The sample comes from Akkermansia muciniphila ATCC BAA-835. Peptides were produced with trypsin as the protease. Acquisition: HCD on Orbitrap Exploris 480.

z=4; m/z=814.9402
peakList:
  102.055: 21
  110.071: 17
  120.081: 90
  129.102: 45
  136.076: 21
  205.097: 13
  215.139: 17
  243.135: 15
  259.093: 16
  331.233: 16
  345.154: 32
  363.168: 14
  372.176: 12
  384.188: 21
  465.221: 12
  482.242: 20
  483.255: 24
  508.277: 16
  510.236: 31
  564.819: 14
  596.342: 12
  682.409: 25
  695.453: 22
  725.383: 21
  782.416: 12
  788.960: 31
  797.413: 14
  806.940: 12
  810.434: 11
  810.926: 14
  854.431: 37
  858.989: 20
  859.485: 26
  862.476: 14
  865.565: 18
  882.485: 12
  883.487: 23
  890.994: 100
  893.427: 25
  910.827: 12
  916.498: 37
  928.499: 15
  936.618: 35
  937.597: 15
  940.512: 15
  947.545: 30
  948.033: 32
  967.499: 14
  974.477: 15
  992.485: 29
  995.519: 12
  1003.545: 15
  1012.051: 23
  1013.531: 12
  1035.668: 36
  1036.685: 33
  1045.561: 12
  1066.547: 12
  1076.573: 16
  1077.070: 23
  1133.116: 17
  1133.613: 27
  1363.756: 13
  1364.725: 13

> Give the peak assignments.
331.233  y3 +LAK
695.453  y6 +HKV
865.565  y8 +AV
1035.668  y10 +VA
682.409  y13++ +DNV
788.960  y15++ +NV
862.476  y16++ +M(ox)
890.994  y17++ +G
947.545  y18++ +L
1012.051  y19++ +E
1076.573  y20++ +E
1133.116  y21++ +L
916.498  y26+++
205.097  b2 +FG
510.236  b5 +FSA
893.427  b9
992.485  b10 +V
129.102  y1-H2O
858.989  y17-CH4SO++
882.485  y17-NH3++
1003.545  y19-NH3++
974.477  b10-H2O
482.242  a5
810.434  parent-H2O++++
215.139  int. LE-CO
243.135  int. LE
259.093  int. EE
363.168  int. GFSA
372.176  int. LEE
384.188  int. PGTQ
483.255  int. PGTQV
596.342  int. PGTQVL
102.055  E immonium
110.071  H immonium
120.081  F immonium
859.485  y17-CH4SO++ 13C
1077.070  y20++ 13C
1133.613  y21++ 13C

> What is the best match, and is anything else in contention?
FGFSAPGTQVLEELGM(ox)NVDNVVAAVHKVLAK
How sure: probable

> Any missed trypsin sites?
The count is 1, after K27.

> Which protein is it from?
Transketolase (Amuc_0530, B2UNZ8), residues 647 to 677.